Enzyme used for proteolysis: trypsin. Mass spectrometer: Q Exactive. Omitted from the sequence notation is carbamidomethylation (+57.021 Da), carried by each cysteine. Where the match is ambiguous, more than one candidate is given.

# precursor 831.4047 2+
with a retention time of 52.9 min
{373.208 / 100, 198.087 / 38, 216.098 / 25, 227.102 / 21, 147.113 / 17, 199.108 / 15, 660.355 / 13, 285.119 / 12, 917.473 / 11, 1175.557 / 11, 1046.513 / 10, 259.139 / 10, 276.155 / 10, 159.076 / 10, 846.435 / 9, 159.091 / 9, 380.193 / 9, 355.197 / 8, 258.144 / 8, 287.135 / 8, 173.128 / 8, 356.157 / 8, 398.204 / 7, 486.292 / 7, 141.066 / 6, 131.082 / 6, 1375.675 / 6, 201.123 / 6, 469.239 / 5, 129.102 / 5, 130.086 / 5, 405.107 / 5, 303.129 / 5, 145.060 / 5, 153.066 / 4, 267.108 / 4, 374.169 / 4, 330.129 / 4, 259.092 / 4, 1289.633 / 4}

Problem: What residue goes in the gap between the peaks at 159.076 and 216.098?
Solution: Gap 57.022: glycine (G), residue mass 57.021.

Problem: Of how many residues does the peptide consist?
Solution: 16 residues in total.

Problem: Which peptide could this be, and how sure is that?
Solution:
- ASGASLEEAWSSIPEK, 99%

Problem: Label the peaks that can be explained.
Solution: {"147.113": "y1+", "276.155": "y2+", "373.208": "y3+", "486.292": "y4+", "660.355": "y6+", "846.435": "y7+", "917.473": "y8+", "1046.513": "y9+", "1175.557": "y10+", "1375.675": "y12+", "159.076": "b2+", "216.098": "b3+", "287.135": "b4+", "374.169": "b5+", "129.102": "y1-H2O+", "130.086": "y1-NH3+", "258.144": "y2-H2O+", "355.197": "y3-H2O+", "141.066": "b2-H2O+", "198.087": "b3-H2O+", "356.157": "b5-H2O+", "469.239": "b6-H2O+", "131.082": "a2+", "259.139": "a4+", "145.060": "internal SG", "173.128": "internal SL-CO", "199.108": "internal PE-CO", "201.123": "internal SL", "227.102": "internal PE", "259.092": "internal EE", "303.129": "internal SGAS", "330.129": "internal EEA", "159.091": "immonium W"}

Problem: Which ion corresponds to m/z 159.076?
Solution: The m/z 159.076 peak is b2+, meaning the first 2 residues (AS), charge 1+.

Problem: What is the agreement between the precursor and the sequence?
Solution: theoretical_mz=831.4045; error=+0.3 ppm.

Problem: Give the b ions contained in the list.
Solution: b2, b3, b4 and b5.